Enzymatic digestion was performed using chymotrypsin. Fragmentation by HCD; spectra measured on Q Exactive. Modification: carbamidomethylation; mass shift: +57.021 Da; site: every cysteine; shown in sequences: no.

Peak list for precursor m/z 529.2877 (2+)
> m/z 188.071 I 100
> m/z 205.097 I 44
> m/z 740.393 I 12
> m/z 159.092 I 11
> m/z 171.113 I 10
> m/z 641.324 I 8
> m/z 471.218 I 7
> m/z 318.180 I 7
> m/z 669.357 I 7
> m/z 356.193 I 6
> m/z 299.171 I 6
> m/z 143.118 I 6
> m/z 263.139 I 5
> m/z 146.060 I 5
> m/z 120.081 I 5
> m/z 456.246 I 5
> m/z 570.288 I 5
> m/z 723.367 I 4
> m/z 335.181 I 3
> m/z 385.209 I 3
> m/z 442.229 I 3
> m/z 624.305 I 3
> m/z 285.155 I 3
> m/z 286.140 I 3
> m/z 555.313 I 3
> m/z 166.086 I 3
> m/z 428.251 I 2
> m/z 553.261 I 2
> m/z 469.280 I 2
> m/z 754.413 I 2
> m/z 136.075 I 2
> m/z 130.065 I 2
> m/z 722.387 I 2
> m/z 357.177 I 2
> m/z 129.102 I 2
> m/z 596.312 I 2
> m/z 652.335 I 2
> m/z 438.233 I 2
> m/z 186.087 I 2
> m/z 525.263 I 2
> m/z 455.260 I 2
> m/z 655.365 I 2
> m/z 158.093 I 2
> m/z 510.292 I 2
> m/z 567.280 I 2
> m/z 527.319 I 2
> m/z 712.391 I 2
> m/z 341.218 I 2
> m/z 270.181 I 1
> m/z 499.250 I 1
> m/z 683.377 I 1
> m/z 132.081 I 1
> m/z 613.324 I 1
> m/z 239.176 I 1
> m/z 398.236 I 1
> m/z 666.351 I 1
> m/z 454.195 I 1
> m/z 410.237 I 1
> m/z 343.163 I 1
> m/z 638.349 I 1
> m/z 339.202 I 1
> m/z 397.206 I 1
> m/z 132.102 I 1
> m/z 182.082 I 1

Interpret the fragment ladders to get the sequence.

In neutral form, the 2+ precursor at m/z 529.2877 has a mass of 1056.561 Da.

b series from the N-terminal end, starting value H+ (1.007):
b2 171.113: +170.106 = possibly A + V, or G + L/I
b3 270.181: +99.068 = V
b4 385.209: +115.028 = D
b5 442.229: +57.020 = G
b6 555.313: +113.084 = L/I
b7 669.357: +114.044 = N
b8 740.393: +71.036 = A
Step from the final b ion to the whole peptide (MH+ - H2O): 299.16 = possibly L/I + W

Putting the steps together: [170.106 Da]VDGLNA[299.16 Da]. This is not a full sequence. Any L could be I.

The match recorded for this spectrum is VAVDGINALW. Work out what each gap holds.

The gap of 170.106 is VA, calculated 170.106.
The gap of 299.16 is LW, calculated 299.163.
The peptide's calculated mass is 1056.560 Da.

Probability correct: 99%
Marked peaks:
a2+ 143.118
immonium W 159.092
b2+ 171.113
y1+ 205.097
b3+ 270.181
internal GIN 285.155
internal AVD 286.140
internal INA 299.171
y2+ 318.180
internal AVDG 343.163
internal GINA 356.193
b4+ 385.209
b5+ 442.229
a6+ 527.319
b6+ 555.313
b7-NH3+ 652.335
b7+ 669.357
b8-H2O+ 722.387
b8-NH3+ 723.367
b8+ 740.393